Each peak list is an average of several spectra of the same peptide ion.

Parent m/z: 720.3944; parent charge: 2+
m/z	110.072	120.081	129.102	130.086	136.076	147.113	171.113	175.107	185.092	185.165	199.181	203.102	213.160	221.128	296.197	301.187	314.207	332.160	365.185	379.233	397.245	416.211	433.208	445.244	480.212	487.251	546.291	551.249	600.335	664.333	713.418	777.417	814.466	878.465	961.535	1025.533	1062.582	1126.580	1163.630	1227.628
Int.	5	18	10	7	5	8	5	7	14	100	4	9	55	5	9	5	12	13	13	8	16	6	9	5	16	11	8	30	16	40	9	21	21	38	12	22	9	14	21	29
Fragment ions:
185.165  a2
213.160  b2
664.333  y6
878.465  y8
551.249  y5
1227.628  y11
1025.533  y9
777.417  y7
1163.630  y11-CH4SO
814.466  y8-CH4SO
120.081  F immonium
600.335  y6-CH4SO
397.245  b4-H2O
480.212  y4
1126.580  y10
185.092  int. TT-H2O
365.185  y3
961.535  y9-CH4SO
314.207  b3
487.251  y5-CH4SO
129.102  y1-H2O
713.418  y7-CH4SO
1062.582  y10-CH4SO
203.102  int. TT
296.197  b3-H2O
147.113  y1
130.086  y1-NH3
175.107  int. TT-CO
416.211  y4-CH4SO
301.187  y3-CH4SO
Call: VITTFTIIADM[+15.9949]AK 0.99
PTMs: oxidation on M11 | Chemical formula: C65H110N14O20S | Theoretical neutral mass: 1438.7742 Da | Matched intensity: 90% | Backbone bonds with an ion: 10 of 12 | Order not shown by the fragments: V1-I2, M11-A12

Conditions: The analysed material came from Escherichia coli. How were the ions fragmented? By HCD.